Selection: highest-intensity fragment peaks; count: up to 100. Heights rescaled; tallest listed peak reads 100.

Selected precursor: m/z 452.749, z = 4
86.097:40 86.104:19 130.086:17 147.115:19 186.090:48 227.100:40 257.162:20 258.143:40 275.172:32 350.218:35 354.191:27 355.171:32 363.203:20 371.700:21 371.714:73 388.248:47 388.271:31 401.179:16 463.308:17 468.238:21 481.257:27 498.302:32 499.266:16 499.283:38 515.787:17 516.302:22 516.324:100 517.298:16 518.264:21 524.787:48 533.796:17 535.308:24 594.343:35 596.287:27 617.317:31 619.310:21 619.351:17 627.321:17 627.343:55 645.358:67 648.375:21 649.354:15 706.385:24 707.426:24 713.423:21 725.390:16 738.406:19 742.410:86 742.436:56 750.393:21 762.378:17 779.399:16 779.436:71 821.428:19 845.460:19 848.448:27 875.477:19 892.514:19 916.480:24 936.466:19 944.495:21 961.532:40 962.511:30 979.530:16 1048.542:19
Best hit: ANIVHLMLSSPEQIQK, probability 99%
PTMs: none
Chemical formula: C79H134N22O24S
Calculated monoisotopic mass: 1806.9662 Da
Cleavages seen: 12 of 15
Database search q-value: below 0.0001
Peak labels:
ion	m/z
y4	516.324
y6	742.410
y6^2+	371.714
b7	779.436
y5	645.358
y5-18	627.343
b2	186.090
b10-18^2+	524.787
y3	388.248
immonium L/I	86.097
y2-17	258.143
b9-18	961.532
y4-17	499.283
y2	275.172
b9-17	962.511
b5	535.308
y8	916.480
b6	648.375
b5-17	518.264
y6-17^2+	363.203
y2-18	257.162
b10-18	1048.542
y1	147.115
b8-17	875.477
b8	892.514
int. IVHL	463.308
b10^2+	533.796
y1-17	130.086
b5-18	517.298
y6-17	725.390
b9	979.530

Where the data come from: Source organism: Homo sapiens. Tryptic peptides from 4 µg cell lysate, injected onto 2 m monolithic silica C18 capillary column (100 µm i.d.), 8 h gradient at 500 nL/min, TripleTOF 5600. Experimental condition: material: induced pluripotent stem cells; strain: 32R1-P32. Enzyme used for proteolysis: trypsin. Spectra were acquired on TripleTOF 5600.